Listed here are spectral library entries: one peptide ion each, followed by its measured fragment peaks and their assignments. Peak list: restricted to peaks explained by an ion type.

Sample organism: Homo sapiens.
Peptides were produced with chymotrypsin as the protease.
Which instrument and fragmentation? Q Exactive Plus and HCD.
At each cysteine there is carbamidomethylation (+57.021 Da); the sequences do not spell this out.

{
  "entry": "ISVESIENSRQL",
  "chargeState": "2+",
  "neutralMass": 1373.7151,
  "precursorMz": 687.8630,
  "peakList": {"173.128": [28, "a2"], "183.112": [19, "b2-18"], "201.123": [59, "b2"], "282.181": [46, "b3-18"], "316.149": [20, "int SVE"], "503.294": [17, "y4"], "617.338": [41, "y5"], "746.378": [83, "y6"], "859.462": [41, "y7"], "946.493": [100, "y8"], "1075.535": [73, "y9"], "1174.609": [24, "y10"], "1261.641": [30, "y11"]}
}
Confidence in the match: confident

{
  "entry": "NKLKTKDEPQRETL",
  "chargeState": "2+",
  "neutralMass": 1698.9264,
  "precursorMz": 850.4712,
  "peakList": {"225.135": [5, "b2-18"], "226.118": [17, "b2-17"], "242.186": [6, "int KL"], "243.145": [31, "b2"], "338.217": [18, "b3-18"], "339.200": [7, "b3-17"], "356.229": [47, "b3"], "484.322": [12, "b4"], "585.372": [9, "b5"], "669.876": [7, "b11^2"], "672.858": [16, "y11^2"], "713.470": [15, "b6"], "729.401": [30, "y12^2"], "734.397": [11, "b12^2"], "743.402": [46, "y6"], "775.915": [5, "b13-18^2"], "776.413": [8, "b13-17^2"], "784.921": [17, "b13^2"], "793.449": [12, "y13^2"], "810.483": [8, "b7-18"], "828.490": [27, "b7"], "841.464": [36, "p-18^2"], "841.958": [100, "p-17^2"], "854.433": [4, "y7-18"], "872.445": [51, "y7"], "957.534": [19, "b8"], "987.473": [36, "y8"], "1115.569": [24, "y9"], "1216.616": [53, "y10"], "1344.711": [37, "y11"], "1457.790": [17, "y12"]}
}
Confidence in the match: confident

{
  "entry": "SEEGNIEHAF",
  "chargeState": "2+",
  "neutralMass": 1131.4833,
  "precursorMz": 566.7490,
  "peakList": {"102.055": [27, "imm(E)"], "110.072": [24, "imm(H)"], "120.081": [24, "imm(F)"], "166.086": [37, "y1"], "189.087": [100, "a2"], "217.082": [70, "b2"], "374.181": [33, "y3"], "503.222": [16, "y4"], "787.371": [23, "y7"], "898.398": [11, "y8-18"], "916.415": [28, "y8"]}
}
Confidence in the match: confident

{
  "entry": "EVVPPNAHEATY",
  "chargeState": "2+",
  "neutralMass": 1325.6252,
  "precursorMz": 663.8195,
  "peakList": {"102.055": [10, "a1"], "110.071": [8, "imm(H)"], "136.075": [15, "imm(Y)"], "182.081": [23, "y1"], "197.128": [7, "int VP"], "201.123": [65, "a2"], "211.107": [17, "b2-18"], "229.118": [90, "b2"], "283.128": [18, "y2"], "328.186": [7, "b3"], "491.222": [16, "y9-18^2"], "500.228": [60, "y9^2"], "517.250": [15, "int PPNAH"], "620.271": [9, "y5"], "646.289": [18, "int PPNAHE"], "902.398": [21, "y8"], "999.451": [100, "y9"], "1098.527": [7, "y10"]}
}
Confidence in the match: confident